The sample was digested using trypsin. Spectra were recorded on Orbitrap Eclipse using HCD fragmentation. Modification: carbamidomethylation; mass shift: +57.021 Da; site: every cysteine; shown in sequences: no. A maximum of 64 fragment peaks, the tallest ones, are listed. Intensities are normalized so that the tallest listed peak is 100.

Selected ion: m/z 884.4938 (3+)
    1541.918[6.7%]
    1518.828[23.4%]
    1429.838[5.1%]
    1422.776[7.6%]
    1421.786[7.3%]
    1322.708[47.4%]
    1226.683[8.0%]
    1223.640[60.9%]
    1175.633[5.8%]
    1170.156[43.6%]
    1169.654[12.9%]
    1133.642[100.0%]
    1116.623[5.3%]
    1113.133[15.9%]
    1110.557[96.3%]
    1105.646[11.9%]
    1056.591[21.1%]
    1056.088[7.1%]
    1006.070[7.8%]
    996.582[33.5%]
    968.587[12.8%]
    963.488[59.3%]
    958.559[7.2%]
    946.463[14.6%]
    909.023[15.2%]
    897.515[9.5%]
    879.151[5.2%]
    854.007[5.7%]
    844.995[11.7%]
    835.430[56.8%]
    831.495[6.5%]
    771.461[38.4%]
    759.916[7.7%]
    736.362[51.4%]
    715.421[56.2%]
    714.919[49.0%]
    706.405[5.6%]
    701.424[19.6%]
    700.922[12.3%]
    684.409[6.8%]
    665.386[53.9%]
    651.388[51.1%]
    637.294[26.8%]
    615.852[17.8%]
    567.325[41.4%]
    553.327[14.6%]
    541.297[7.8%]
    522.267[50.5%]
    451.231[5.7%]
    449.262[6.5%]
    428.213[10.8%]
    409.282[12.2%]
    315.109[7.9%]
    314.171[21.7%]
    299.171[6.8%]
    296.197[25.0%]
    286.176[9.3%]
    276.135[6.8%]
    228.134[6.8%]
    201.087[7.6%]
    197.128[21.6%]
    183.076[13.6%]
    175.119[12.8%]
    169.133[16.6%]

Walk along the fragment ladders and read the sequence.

Converting the precursor at m/z 884.4938 (3+) to neutral mass gives 2650.460 Da.

For the y series, read from the C-terminus and start from water plus a proton (19.018):
y1 175.119: +156.101 = R
y3 451.231: +276.112 = a gap that may be E + F (this step gives no order)
y4 522.267: +71.036 = A
y5 637.294: +115.027 = D
y6 736.362: +99.068 = V
y7 835.430: +99.068 = V
y8 963.488: +128.058 = Q
y9 1110.557: +147.069 = F
y10 1223.640: +113.083 = L/I
y11 1322.708: +99.068 = V
y12 1421.786: +99.078 = V
y13 1518.828: +97.042 = P
Last y ion to whole peptide (MH+): 1132.64 = a stretch that the mass alone does not identify

b series, read from the N-terminus, starting from a proton (1.007):
b2 201.087: +200.080 = a gap that may be A + E (this step gives no order)
b3 314.171: +113.084 = L/I
b4 428.213: +114.042 = N
b5 541.297: +113.084 = L/I
b ion 897.515: +356.218 = a stretch that the mass alone does not identify
b ion 996.582: +99.067 = V
b ion 1133.642: +137.060 = H
b ion 1541.918: +408.276 = a stretch that the mass alone does not identify

Sequence with mass gaps: <gap 200.080>LNL<gap 356.218>VHPVVLFQVVDA<gap 276.112>R. Each L may be isoleucine.

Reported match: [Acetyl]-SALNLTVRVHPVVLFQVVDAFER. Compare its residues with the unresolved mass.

[Acetyl]-SA accounts for the 200.080 gap (calc. 200.080).
TVR accounts for the 356.218 gap (calc. 356.217).
FE accounts for the 276.112 gap (calc. 276.111).
Its calculated mass is 2650.460 Da, and the precursor gives 2650.460.

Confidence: almost certain, 99%
Marked peaks: {"internal PV-CO": 169.13, "y1": 175.12, "b2-H2O": 183.08, "internal PV": 197.13, "b2": 201.09, "internal LN": 228.13, "internal FQ": 276.14, "a3": 286.18, "internal PVV": 296.20, "internal ALN": 299.17, "b3": 314.17, "internal PVVL": 409.28, "b4": 428.21, "b8++": 449.26, "y3": 451.23, "y4": 522.27, "b5": 541.30, "b10++": 567.33, "b11++": 615.85, "y5": 637.29, "b12++": 665.39, "internal PVVLFQ": 684.41, "b13-NH3++": 706.41, "b13++": 714.92, "b13++ isotope": 715.42, "y6": 736.36, "y13++": 759.92, "b14++": 771.46, "y7": 835.43, "b15++": 845.00, "b8": 897.52, "b16++": 909.02, "y8-NH3": 946.46, "b17++": 958.56, "y8": 963.49, "a9": 968.59, "b9": 996.58, "y18++": 1056.09, "a10": 1105.65, "y9": 1110.56, "b10-NH3": 1116.62, "b10": 1133.64, "y20++": 1169.65, "y10": 1223.64, "y11": 1322.71, "y12": 1421.79, "y13": 1518.83, "b14": 1541.92}